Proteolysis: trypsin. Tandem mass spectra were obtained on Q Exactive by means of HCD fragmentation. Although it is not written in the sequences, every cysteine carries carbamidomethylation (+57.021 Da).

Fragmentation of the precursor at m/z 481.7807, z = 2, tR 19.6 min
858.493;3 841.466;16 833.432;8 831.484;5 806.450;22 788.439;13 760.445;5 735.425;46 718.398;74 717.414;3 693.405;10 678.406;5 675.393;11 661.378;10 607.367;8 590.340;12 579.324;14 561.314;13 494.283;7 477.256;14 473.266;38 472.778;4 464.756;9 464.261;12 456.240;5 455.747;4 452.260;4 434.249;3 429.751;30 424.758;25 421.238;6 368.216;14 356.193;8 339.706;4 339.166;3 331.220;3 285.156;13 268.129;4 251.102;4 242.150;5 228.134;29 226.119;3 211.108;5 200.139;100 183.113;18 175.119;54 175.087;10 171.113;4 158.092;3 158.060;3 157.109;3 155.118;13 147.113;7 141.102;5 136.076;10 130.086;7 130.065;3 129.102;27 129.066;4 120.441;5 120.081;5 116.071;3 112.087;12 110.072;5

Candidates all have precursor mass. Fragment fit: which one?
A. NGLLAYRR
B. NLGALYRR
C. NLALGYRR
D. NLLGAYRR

B, i.e. NLGALYRR.

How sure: 99%
What each peak is: {"112.087": "imm(R-NH3)", "129.066": "int. GA", "136.076": "imm(Y)", "157.109": "y1-H2O", "158.092": "y1-NH3", "171.113": "int. LG", "175.119": "y1", "200.139": "a2", "211.108": "b2-NH3", "228.134": "b2", "242.150": "int. LGA", "268.129": "b3-NH3", "285.156": "b3", "331.220": "y2", "339.166": "b4-NH3", "339.706": "y5(2+)", "356.193": "b4", "368.216": "y6(2+)", "424.758": "y7(2+)", "472.778": "precursor-H2O(2+)", "473.266": "precursor-NH3(2+)", "477.256": "y3-NH3", "494.283": "y3", "590.340": "y4-NH3", "607.367": "y4", "661.378": "y5-NH3", "678.406": "y5", "718.398": "y6-NH3", "735.425": "y6", "760.445": "a7", "788.439": "b7", "831.484": "y7-NH3"}